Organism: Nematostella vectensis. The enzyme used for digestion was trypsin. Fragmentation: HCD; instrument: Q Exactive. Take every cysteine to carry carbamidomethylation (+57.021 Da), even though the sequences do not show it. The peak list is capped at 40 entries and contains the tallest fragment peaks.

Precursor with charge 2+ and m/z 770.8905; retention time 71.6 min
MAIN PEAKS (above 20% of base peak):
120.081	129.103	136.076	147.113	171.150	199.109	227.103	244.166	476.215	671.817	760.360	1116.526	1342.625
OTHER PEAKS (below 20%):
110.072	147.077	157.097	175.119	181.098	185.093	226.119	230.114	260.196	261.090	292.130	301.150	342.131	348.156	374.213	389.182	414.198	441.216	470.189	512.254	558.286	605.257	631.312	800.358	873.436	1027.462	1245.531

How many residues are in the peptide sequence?
Its length is 13 residues.

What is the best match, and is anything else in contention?
VVPEDQLENEVNR
Confidence: secure

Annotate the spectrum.
a2 = 171.150 | y1 = 175.119 | int. PED = 342.131 | int. PEDQ = 470.189 | y5 = 631.312 | y11++ = 671.817 | y6 = 760.360 | y7 = 873.436 | y9 = 1116.526 | y11 = 1342.625

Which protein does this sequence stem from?
Enoyl-CoA hydratase domain-containing protein 3, mitochondrial (NEMVEDRAFT_v1g174800, A7SVJ4), residues 211 to 223.

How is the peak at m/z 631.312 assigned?
The peak at m/z 631.312 comes from y5, that is, the last 5 residues (NEVNR), charge 1+.